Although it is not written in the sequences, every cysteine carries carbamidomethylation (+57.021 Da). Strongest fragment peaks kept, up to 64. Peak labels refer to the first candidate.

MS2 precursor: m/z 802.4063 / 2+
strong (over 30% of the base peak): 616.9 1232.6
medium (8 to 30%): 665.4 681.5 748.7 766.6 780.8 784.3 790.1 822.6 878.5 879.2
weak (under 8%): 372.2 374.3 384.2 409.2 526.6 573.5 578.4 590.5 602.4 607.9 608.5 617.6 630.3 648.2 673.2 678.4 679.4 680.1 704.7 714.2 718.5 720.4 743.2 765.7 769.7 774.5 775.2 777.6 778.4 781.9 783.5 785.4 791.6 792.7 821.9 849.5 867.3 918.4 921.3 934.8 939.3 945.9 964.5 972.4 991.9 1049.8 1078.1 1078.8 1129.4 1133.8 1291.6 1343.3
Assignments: 372.2 [b3], 374.3 [y3], 578.4 [y5], 616.9 [y12^2+], 665.4 [y6], 681.5 [y13^2+], 778.4 [y7], 849.5 [y8], 921.3 [b9-H2O], 964.5 [y9], 1232.6 [y12]
Putative peptide: ELEPGNDALSGFINK (very high)
Mods: none
Chemical formula: C70H110N18O25
Calculated mass: 1602.7890 Da
Error: +5.7 ppm
Bond coverage: 8 of 14
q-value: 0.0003

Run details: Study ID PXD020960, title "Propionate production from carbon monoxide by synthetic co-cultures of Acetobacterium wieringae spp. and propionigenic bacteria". The study covers Acetobacterium wieringae and Anaerotignum neopropionicum DSM 3847. Sample conditions: strain: Acetobacterium wieringae strain JM + Anaerotignum neopropionicum DSM 3847; material: cell pellet; treatment: carbon monoxide with 20 mM acetate; medium: basal medium with 1 mM formate, 0.1 g/L yeast extract, 20 mM acetate, CO/N2/CO2 (50:30:20) headspace; time: day 4; extract: SDS lysate, in-gel trypsin digest; fraction: gel slice 1. Protease for the digest: trypsin. Precursors were fragmented using CID; instrument: LTQ Orbitrap. MS2 resolution: low (0.5 m/z tolerance).